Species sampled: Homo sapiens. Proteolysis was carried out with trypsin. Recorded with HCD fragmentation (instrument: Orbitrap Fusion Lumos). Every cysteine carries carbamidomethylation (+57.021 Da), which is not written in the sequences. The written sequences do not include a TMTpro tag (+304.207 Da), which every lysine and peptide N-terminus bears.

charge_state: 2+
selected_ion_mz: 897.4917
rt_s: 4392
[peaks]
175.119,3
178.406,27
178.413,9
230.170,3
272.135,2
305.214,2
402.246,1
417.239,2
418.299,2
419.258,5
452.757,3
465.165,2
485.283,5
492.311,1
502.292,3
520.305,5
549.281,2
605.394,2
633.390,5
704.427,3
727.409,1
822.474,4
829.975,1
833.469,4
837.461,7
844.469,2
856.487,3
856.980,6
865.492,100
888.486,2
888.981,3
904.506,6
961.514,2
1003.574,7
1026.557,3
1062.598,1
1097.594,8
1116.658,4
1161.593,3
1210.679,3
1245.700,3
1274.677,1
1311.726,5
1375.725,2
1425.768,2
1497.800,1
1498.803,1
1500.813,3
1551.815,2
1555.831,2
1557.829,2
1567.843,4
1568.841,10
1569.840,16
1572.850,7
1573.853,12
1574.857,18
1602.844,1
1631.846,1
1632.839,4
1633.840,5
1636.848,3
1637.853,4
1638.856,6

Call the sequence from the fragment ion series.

For the precursor at m/z 897.4917 in charge state 2+, the neutral mass is 1792.969 Da.

Stepping through the y ions from the C-terminus, beginning from water plus a proton (19.018):
y1 175.119: +156.101 = R
y3 402.246: +227.127 = tentatively A + R, or L/I + N, or Q + V, order unknown
y4 549.281: +147.035 = M(+15.99)
y 961.514: +412.233 = a gap of unknown composition
y 1161.593: +200.079 = tentatively A + E, order unknown
y 1274.677: +113.084 = L/I
y 1375.725: +101.048 = T
Last y ion to MH+: 418.25 = N with the terminal +304.21

b series, N-terminal end first, starting from the mass of a proton (1.007):
b1 419.258: +418.251 = N with the terminal +304.21
b2 520.305: +101.047 = T
b3 633.390: +113.085 = L/I
b4 704.427: +71.037 = A
b5 833.469: +129.042 = E
b6 904.506: +71.037 = A
b7 1003.574: +99.068 = V
b8 1116.658: +113.084 = L/I
b9 1245.700: +129.042 = E

That gives NTLAEAVLEM(ox)<227.127>R; these steps do not settle the rest. Any L could be I.

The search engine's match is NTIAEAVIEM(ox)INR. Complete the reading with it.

227.127: IN, 227.127 by calculation
Whole peptide: calculated 1792.968 Da, measured 1792.969.

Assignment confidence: 0.99
Explained peaks: 175.119: y1; 272.135: y2-NH3; 305.214: intact tag; 402.246: y3; 419.258: b1; 485.283: y4-CH4SO; 492.311: a2; 502.292: b2-H2O; 520.305: b2; 549.281: y4; 605.394: a3; 633.390: b3; 704.427: b4; 727.409: y6-CH4SO; 833.469: b5; 865.492: prec-CH4SO++; 888.486: prec-H2O++; 888.981: prec-NH3++; 904.506: b6; 961.514: y8; 1003.574: b7; 1026.557: y9-CH4SO; 1097.594: y10-CH4SO; 1116.658: b8; 1161.593: y10; 1210.679: y11-CH4SO; 1245.700: b9; 1274.677: y11; 1311.726: y12-CH4SO; 1375.725: y12; 1602.844: b12-NH3